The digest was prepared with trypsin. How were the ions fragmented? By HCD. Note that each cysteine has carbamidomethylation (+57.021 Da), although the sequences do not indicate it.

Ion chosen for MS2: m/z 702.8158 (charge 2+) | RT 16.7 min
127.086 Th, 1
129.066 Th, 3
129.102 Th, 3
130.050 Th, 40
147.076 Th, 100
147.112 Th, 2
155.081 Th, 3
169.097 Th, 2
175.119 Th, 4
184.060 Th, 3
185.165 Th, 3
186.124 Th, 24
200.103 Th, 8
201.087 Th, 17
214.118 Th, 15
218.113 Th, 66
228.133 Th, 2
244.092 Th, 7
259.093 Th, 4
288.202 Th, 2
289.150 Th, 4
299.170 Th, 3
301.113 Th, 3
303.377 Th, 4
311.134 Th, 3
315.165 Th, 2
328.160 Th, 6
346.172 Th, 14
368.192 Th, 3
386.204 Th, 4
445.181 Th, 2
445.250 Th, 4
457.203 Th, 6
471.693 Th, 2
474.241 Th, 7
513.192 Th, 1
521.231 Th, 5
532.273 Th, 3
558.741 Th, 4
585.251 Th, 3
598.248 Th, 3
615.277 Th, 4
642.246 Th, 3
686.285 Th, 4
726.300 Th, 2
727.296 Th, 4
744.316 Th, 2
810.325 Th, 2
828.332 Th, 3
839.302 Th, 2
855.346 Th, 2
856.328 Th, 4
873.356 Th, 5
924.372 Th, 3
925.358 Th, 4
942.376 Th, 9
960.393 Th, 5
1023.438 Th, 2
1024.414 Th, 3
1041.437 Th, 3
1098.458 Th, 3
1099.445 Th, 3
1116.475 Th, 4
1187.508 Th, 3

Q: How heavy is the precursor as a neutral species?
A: Multiplying (m/z − 1.00728) by 2 gives a neutral mass of 1403.617 Da.

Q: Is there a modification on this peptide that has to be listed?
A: Nope.

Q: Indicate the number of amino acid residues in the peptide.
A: Residues: 14.

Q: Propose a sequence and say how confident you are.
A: NVNEGTEESVGAAQ 99%

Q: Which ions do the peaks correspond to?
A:
y1 147.076
y2 218.113
y1-NH3 130.050
a2 186.124
y2-NH3 201.087
b2 214.118
y4 346.172
b9-H2O 942.376
y2-H2O 200.103
int(NE) 244.092
b3 328.160
b4 457.203
b9 960.393
b8 873.356
b11 1116.475
b6 615.277
b7-NH3 727.296
b8-NH3 856.328
y3 289.150
int(EE) 259.093
b3-NH3 311.134
int(VGAA) 299.170
y6 532.273
b6-NH3 598.248
b11-NH3 1099.445
b10-H2O 1041.437
b12 1187.508
int(NEG) 301.113
y1-H2O 129.066
b11-H2O 1098.458
int(VGA) 228.133
b7-H2O 726.300
int(SVGA) 315.165
b8-H2O 855.346
b7 744.316

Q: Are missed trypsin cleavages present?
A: No, none.

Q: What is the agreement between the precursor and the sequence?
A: The calculated value is m/z 702.8155, and the resulting error is +0.4 ppm.

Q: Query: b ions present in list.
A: b2, b3, b4, b6, b7, b8, b9, b11 and b12.

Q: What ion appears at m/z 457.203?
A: The signal at m/z 457.203 corresponds to b4, namely the first 4 residues (NVNE), charge 1+.